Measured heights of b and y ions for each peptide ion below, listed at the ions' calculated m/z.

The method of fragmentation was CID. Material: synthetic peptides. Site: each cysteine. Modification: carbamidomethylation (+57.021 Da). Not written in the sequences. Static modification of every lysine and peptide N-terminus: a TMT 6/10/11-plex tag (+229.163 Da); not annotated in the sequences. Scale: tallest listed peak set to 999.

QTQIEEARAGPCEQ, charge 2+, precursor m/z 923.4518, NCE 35
358.229 : 190 b1
459.276 : 110 b2
533.202 : 90 y4
587.335 : 330 b3
590.224 : 60 y5
593.325 : 110 b8^2
628.843 : 40 b9^2
657.354 : 70 b10^2
661.261 : 60 y6
700.419 : 240 b4
705.881 : 50 b11^2
785.896 : 100 b12^2
817.362 : 130 y7
829.462 : 430 b5
850.417 : 999 b13^2
888.399 : 809 y8
958.504 : 589 b6
1017.442 : 300 y9
1029.541 : 170 b7
1146.484 : 320 y10
1185.642 : 120 b8
1256.680 : 60 b9
1259.568 : 250 y11
1313.701 : 60 b10
1387.627 : 100 y12
1488.675 : 340 y13

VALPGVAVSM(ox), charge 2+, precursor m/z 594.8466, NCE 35
253.085 : 539 y2
329.239 : 20 b1
352.154 : 170 y3
400.276 : 70 b2
423.191 : 360 y4
513.360 : 370 b3
522.259 : 40 y5
579.281 : 110 y6
667.434 : 30 b5
676.333 : 320 y7
766.502 : 480 b6
789.417 : 40 y8
837.540 : 340 b7
860.455 : 10 y9
936.608 : 999 b8
1023.640 : 190 b9

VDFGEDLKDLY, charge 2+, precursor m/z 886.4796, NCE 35
329.239 : 40 b1
444.266 : 210 b2
591.334 : 40 b3
648.355 : 20 b4
681.887 : 100 b8^2
722.364 : 20 y10^2
739.401 : 999 b9^2
767.450 : 50 y4
777.398 : 80 b5
795.943 : 260 b10^2
880.534 : 30 y5
892.425 : 130 b6
995.561 : 60 y6
1005.509 : 30 b7
1124.604 : 10 y7
1181.625 : 60 y8
1328.694 : 170 y9
1443.720 : 70 y10

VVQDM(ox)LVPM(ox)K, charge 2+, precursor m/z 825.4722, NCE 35
329.239 : 100 b1
376.276 : 90 y1
428.307 : 90 b2
556.366 : 609 b3
620.364 : 879 y3
671.393 : 500 b4
719.432 : 100 y4
818.428 : 20 b5
832.516 : 20 y5
931.512 : 160 b6
979.552 : 210 y6
1030.580 : 999 b7
1094.579 : 70 y7
1222.637 : 80 y8
1274.669 : 30 b9
1321.706 : 80 y9

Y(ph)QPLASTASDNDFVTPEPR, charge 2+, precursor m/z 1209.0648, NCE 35
473.200 : 150 b1
498.267 : 200 y4
599.315 : 340 y5
601.258 : 360 b2
698.383 : 120 y6
803.871 : 30 y15^2
811.395 : 390 b4
845.452 : 999 y7
882.432 : 380 b5
960.479 : 90 y8
969.464 : 40 b6
972.969 : 40 y18^2
1070.512 : 20 b7
1074.521 : 889 y9
1141.549 : 110 b8
1189.548 : 70 y10
1228.581 : 10 b9
1276.580 : 180 y11
1343.608 : 619 b10
1347.618 : 140 y12
1448.665 : 160 y13
1457.651 : 80 b11
1535.697 : 320 y14
1572.678 : 559 b12
1606.734 : 320 y15
1719.818 : 80 y16
1816.871 : 320 y17
1818.815 : 290 b14
1919.863 : 30 b15
1944.930 : 30 y18

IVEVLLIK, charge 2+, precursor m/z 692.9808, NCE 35
343.254 : 999 b1
376.276 : 859 y1
442.323 : 380 b2
489.360 : 859 y2
571.365 : 859 b3
602.444 : 739 y3
670.434 : 719 b4
715.528 : 719 y4
783.518 : 889 b5
814.596 : 519 y5
896.602 : 879 b6
943.639 : 529 y6
1009.686 : 380 b7
1042.707 : 819 y7

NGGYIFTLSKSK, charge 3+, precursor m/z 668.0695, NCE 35
344.213 : 222 b1
376.276 : 629 y1
401.235 : 111 b2
410.786 : 185 y3^2
454.302 : 370 y4^2
458.256 : 111 b3
463.308 : 703 y2
510.845 : 370 y5^2
561.368 : 444 y6^2
621.319 : 555 b4
634.903 : 999 y7^2
691.445 : 370 y8^2
734.403 : 518 b5
770.450 : 777 b10^2
772.976 : 222 y9^2
801.487 : 518 y10^2
813.966 : 518 b11^2
820.566 : 222 y3
829.998 : 740 y11^2
881.472 : 259 b6
907.598 : 518 y4
982.520 : 185 b7
1020.682 : 148 y5
1095.604 : 148 b8
1121.729 : 111 y6
1182.636 : 37 b9
1268.798 : 74 y7
1381.882 : 74 y8

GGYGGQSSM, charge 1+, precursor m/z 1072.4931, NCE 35
344.213 : 90 b2
507.276 : 320 b3
564.298 : 280 b4
566.224 : 10 y6
621.319 : 280 b5
729.287 : 20 y7
749.378 : 999 b6
786.309 : 40 y8
836.410 : 699 b7
923.442 : 629 b8

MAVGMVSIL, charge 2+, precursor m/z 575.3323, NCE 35
245.186 : 286 y2
332.218 : 286 y3
431.286 : 286 y4
432.248 : 143 b2
531.316 : 999 b3
619.348 : 428 y6
719.378 : 286 b5
818.447 : 571 b6
905.479 : 428 b7